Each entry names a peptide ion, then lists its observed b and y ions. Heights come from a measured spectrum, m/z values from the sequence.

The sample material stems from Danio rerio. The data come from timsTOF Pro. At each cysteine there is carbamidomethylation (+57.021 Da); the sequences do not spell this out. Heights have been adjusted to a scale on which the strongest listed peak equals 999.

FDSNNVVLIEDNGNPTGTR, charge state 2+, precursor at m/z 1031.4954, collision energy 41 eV
276.167 188 y2
333.188 999 y3
464.178 579 b4
531.289 492 y5
578.221 478 b5
645.331 739 y6
677.289 405 b6
776.357 130 b7
1060.465 261 y10
1173.549 536 y11

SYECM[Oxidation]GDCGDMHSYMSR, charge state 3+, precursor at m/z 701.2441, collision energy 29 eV
251.103 525 b2
262.151 316 y2
380.145 65 b3
390.677 999 y6++
393.191 194 y3
456.197 424 y7++
513.710 489 y8++
540.176 431 b4
542.221 331 y9++
556.255 251 y4
622.236 251 y10++
643.287 474 y5
687.211 165 b5
708.260 273 y12++
730.223 280 b12++
780.346 72 y6
781.778 338 y13++
859.260 280 b7
861.794 604 y14++
911.386 151 y7
926.315 496 y15++
1026.413 172 y8
1191.339 158 b10

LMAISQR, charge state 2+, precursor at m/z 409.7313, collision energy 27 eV
245.132 153 b2
303.178 182 y2
316.169 186 b3
390.210 576 y3
503.294 817 y4
574.331 999 y5
705.371 208 y6